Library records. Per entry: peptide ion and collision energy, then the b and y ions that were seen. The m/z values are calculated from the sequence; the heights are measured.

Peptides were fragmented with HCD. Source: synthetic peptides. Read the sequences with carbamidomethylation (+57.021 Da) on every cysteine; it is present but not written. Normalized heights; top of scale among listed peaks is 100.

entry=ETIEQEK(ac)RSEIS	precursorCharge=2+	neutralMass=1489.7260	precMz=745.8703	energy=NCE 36
   ProductMz          int          Ion
     106.050          6.0           y1
     219.134         18.0           y2
     231.098         48.0           b2
     344.182          9.0           b3
     473.224          2.0           b4
     574.283          6.0        y9^2+
     591.310         33.0           y5
     601.283          2.0           b5
     761.415         52.0           y6
     890.458         54.0           y7
    1018.516         77.0           y8
    1056.532          8.0           b8
    1143.564         10.0           b9
    1147.559        100.0           y9
    1260.643         29.0          y10
    1272.607         47.0          b10

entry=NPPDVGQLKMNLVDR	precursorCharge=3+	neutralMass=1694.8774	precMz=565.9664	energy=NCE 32
   ProductMz          int          Ion
     175.119         16.0           y1
     212.103          7.0           b2
     290.146          3.0           y2
     389.214          7.0           y3
     438.242          4.0        y7^2+
     494.784          4.0        y8^2+
     502.298          7.0           y4
     587.324         25.0       y10^2+
     616.341         19.0           y5
     636.858         32.0       y11^2+
     694.372         26.0       y12^2+
     742.898        100.0       y13^2+
     747.382         31.0           y6
     791.424          5.0       y14^2+
     875.477         14.0           y7
     988.561          7.0           y8
    1116.619          3.0           y9
    1173.641          5.0          y10

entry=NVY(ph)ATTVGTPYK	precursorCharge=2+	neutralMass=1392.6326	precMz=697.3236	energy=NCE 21
   ProductMz          int          Ion
     147.113          5.0           y1
     214.119         53.0           b2
     407.229         28.0           y3
     457.148         21.0           b3
     508.277         12.0           y4
     528.185         17.0           b4
     565.298         51.0           y5
     590.768          2.0       y10^2+
     629.233         11.0           b5
     640.302         19.0       y11^2+
     664.366         17.0           y6
     730.281          5.0           b6
     765.414         17.0           y7
     829.349         16.0           b7
     866.462         19.0           y8
     886.371          5.0           b8
     937.499         26.0           y9
     987.418          9.0           b9
    1180.529        100.0          y10
    1247.534          2.0          b11

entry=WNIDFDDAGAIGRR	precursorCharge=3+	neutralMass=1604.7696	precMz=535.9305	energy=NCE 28
   ProductMz          int          Ion
     175.119          4.0           y1
     301.130         33.0           b2
     315.196          2.0        y6^2+
     350.714         36.0        y7^2+
     388.242          1.0           y3
     408.228         24.0        y8^2+
     414.214          3.0           b3
     465.741         24.0        y9^2+
     539.275         78.0       y10^2+
     596.789         98.0       y11^2+
     653.331        100.0       y12^2+
     700.421          2.0           y7
     710.352         63.0       y13^2+
     716.336          1.0       b13^2+

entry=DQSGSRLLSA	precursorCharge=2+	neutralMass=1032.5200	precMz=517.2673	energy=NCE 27
   ProductMz          int          Ion
     177.087         37.0           y2
     244.093         52.0           b2
     290.171          3.0           y3
     316.143          3.0        b6^2+
     331.125          6.0           b3
     372.685          6.0        b7^2+
     429.227          4.0        b8^2+
     459.754          2.0        y9^2+
     472.743          5.0        b9^2+
     559.356          2.0           y5
     631.279          3.0           b6
     646.388          5.0           y6
     703.410         29.0           y7
     744.363         11.0           b7
     790.442        100.0           y8
     857.448         31.0           b8
     944.480          1.0           b9

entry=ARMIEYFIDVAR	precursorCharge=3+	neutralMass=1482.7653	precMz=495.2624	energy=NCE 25
   ProductMz          int          Ion
     175.119          4.0           y1
     246.156          6.0           y2
     287.171         11.0        y5^2+
     301.160          2.0        b5^2+
     345.224         20.0           y3
     359.186          2.0           b3
     360.706          6.0        y6^2+
     382.692          5.0        b6^2+
     442.237         10.0        y7^2+
     456.226          8.0        b7^2+
     460.251        100.0           y4
     472.270          6.0           b4
     573.336         72.0           y5
     601.313         37.0           b5
     720.404         21.0           y6
     764.376         60.0           b6
     883.467          8.0           y7
     911.444         44.0           b7
    1139.555          1.0           b9